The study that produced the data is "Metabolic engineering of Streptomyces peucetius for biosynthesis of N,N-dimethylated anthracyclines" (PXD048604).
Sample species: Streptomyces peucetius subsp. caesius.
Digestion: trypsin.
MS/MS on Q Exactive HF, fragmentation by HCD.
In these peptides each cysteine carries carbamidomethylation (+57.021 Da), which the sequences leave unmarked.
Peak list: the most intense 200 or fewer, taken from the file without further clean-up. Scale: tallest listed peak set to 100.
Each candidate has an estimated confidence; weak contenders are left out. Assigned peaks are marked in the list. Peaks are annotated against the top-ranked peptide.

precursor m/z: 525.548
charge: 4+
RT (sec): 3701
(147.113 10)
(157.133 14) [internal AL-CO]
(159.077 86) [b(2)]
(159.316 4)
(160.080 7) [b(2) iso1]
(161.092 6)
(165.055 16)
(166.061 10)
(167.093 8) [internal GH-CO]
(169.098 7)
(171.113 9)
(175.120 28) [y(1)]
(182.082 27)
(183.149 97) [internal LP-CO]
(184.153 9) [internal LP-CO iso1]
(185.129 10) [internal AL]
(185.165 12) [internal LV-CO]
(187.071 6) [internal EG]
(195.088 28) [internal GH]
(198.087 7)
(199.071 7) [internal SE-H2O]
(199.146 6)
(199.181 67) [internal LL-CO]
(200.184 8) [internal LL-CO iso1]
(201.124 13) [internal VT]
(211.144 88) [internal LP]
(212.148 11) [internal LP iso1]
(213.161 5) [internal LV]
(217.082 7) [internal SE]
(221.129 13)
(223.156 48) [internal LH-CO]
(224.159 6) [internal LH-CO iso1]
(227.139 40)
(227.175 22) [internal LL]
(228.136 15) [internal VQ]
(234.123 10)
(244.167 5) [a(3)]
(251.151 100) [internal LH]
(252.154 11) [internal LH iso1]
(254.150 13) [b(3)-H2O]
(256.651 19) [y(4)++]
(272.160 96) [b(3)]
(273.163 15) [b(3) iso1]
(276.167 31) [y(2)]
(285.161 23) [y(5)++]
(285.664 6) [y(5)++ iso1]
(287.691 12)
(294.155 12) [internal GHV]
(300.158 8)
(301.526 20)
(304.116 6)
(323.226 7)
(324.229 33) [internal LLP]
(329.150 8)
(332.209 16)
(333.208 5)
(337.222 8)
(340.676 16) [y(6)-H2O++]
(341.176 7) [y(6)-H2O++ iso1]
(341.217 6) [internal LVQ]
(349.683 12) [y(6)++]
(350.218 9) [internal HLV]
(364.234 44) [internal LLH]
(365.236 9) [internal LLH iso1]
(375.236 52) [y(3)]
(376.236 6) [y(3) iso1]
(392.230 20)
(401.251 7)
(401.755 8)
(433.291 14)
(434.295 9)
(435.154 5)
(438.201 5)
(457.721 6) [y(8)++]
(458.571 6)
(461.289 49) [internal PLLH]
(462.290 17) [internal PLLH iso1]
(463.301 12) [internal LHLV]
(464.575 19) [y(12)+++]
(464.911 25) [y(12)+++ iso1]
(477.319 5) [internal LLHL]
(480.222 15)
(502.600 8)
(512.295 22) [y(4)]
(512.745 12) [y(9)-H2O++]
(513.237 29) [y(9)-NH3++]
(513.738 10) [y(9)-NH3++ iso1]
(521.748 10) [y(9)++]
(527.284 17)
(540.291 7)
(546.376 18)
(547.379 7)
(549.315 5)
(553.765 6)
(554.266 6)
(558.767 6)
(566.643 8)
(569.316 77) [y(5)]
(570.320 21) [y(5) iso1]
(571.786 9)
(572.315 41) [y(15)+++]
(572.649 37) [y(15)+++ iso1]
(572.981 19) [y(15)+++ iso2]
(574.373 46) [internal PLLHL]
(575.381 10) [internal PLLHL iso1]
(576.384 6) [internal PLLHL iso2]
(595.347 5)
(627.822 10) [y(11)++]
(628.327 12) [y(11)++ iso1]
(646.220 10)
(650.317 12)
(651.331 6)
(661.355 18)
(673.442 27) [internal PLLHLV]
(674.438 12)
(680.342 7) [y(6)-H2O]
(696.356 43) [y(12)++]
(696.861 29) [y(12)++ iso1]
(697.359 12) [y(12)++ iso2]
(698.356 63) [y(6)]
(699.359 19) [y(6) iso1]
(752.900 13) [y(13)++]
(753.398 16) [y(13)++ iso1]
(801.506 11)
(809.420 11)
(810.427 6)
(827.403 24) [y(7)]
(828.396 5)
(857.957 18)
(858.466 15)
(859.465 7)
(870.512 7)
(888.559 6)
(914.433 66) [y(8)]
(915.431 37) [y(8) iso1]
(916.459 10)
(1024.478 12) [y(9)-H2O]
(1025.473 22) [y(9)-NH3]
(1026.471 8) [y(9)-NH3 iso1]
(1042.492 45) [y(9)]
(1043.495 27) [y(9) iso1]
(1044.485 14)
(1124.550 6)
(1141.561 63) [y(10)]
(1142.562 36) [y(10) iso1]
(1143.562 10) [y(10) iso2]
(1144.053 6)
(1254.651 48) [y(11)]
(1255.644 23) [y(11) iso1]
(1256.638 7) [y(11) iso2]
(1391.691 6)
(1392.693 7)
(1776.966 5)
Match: SALLPLLHLVQSEEGHVTR
Assignment confidence: near certain
Also possible: none close
PTMs: none; Formula: C93H155N27O28; Theoretical neutral mass: 2098.1535 Da; Intensity explained: 78%; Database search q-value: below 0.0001; Residues the ladder does not order: S1-A2, P5-L6